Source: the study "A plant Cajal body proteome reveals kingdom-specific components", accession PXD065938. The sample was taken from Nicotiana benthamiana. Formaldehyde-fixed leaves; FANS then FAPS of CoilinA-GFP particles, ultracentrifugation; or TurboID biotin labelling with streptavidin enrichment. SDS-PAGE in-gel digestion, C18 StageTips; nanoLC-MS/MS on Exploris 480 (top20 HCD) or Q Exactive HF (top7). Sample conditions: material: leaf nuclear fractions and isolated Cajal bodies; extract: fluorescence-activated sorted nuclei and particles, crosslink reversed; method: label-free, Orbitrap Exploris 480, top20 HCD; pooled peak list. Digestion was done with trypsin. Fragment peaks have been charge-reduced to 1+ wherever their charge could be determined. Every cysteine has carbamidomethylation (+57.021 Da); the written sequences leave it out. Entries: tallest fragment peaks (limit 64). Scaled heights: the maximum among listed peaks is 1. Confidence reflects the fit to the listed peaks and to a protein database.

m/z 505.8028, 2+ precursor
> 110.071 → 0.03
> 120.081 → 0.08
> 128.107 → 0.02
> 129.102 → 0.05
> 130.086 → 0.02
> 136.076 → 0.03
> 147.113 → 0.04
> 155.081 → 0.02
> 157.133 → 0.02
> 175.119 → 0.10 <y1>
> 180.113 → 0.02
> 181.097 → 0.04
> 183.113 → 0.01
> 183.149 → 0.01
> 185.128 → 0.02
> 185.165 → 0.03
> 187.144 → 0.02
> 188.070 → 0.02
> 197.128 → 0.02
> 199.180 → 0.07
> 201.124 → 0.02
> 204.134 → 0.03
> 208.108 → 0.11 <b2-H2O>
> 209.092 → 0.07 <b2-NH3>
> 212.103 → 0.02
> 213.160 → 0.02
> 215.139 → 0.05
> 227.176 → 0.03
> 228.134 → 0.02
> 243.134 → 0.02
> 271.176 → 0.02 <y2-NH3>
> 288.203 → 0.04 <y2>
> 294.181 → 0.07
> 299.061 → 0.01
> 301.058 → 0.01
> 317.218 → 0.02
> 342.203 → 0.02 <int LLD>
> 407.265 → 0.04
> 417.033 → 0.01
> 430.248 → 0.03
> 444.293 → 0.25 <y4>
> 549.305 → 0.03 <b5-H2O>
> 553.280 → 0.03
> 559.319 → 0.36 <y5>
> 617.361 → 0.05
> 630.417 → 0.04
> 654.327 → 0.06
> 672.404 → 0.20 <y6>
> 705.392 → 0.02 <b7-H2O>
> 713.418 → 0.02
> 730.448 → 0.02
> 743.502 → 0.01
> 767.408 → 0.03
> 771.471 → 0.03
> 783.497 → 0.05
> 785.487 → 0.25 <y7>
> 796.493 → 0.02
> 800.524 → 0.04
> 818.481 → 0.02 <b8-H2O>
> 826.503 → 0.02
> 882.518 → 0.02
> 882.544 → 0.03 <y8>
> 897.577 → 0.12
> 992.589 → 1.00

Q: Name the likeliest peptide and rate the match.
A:
1) QPLLDGVLR, almost certain

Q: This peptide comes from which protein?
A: Calmodulin-binding transcription activator 2 (A0A344X381, Nicotiana sylvestris), residues 449 to 457 (other genes whose proteins hold it: 7).